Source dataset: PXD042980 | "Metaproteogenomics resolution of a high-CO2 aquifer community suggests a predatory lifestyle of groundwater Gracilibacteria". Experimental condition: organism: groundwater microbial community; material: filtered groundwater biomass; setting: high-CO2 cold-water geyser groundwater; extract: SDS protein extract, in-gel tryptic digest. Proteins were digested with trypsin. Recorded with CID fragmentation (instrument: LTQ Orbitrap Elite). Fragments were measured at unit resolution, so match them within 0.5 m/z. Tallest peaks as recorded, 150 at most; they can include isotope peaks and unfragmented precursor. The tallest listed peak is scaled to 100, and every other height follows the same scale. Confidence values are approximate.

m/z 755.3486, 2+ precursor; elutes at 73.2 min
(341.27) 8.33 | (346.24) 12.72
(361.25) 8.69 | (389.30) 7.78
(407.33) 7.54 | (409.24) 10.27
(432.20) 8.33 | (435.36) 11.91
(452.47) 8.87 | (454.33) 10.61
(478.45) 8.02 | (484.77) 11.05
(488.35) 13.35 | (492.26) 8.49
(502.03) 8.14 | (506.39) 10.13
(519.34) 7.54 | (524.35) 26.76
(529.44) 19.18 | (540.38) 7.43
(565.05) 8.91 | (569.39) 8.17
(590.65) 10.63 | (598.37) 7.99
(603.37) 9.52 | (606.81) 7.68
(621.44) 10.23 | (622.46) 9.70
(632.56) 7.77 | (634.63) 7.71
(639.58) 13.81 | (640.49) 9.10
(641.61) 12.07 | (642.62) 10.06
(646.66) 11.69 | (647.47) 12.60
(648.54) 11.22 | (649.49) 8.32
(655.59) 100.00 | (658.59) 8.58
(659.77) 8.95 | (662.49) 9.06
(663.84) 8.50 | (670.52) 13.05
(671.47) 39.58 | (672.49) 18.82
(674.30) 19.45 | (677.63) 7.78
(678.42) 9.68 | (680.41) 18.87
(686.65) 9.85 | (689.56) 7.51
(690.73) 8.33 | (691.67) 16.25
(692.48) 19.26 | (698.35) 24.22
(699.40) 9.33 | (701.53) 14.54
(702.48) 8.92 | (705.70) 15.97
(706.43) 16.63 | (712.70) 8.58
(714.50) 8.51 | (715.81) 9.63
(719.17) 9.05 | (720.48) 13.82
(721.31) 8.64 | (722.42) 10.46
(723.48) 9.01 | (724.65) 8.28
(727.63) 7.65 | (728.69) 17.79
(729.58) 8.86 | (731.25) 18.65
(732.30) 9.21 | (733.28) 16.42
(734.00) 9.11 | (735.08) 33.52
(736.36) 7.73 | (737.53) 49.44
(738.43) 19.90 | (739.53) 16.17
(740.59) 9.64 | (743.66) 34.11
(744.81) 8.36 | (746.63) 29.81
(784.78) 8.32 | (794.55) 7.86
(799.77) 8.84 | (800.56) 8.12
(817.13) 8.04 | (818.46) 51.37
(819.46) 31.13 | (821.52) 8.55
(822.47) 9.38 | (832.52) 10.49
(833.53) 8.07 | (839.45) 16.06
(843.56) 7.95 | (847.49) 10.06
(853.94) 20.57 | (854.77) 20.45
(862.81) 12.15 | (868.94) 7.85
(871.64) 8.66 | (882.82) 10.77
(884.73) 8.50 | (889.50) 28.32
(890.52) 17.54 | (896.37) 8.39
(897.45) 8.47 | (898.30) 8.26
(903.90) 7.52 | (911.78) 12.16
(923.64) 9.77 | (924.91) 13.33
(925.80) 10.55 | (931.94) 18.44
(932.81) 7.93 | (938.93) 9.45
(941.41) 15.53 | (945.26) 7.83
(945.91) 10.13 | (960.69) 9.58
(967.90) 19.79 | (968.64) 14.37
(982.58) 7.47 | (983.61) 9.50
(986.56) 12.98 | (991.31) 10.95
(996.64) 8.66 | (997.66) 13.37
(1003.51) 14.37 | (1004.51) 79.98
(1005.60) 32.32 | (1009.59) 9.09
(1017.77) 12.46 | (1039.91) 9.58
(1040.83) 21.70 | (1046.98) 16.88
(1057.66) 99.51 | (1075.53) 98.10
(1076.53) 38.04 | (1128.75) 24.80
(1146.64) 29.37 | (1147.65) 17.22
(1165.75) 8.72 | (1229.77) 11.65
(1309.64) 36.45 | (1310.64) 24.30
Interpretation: VTYAADAFFDFDK
Estimated confidence: 99%
Modified residues: none; Mass error: +0.2 ppm; Backbone bonds with an ion: 9 of 12
Identified fragments: 346.24 b(3)-H2O, 407.33 a(4), 409.24 y(3), 435.36 b(4), 488.35 b(5)-H2O, 506.39 b(5), 524.35 y(4), 603.37 b(6)-H2O, 621.44 b(6), 655.59 y(11) 2+, 671.47 y(5), 672.49 y(5) iso1, 692.48 b(7), 746.63 p-H2O 2+, 818.46 y(6), 819.46 y(6) iso1, 839.45 b(8), 889.50 y(7), 890.52 y(7) iso1, 986.56 b(9), 1004.51 y(8), 1005.60 y(8) iso1, 1075.53 y(9), 1076.53 y(9) iso1, 1146.64 y(10), 1147.65 y(10) iso1, 1309.64 y(11), 1310.64 y(11) iso1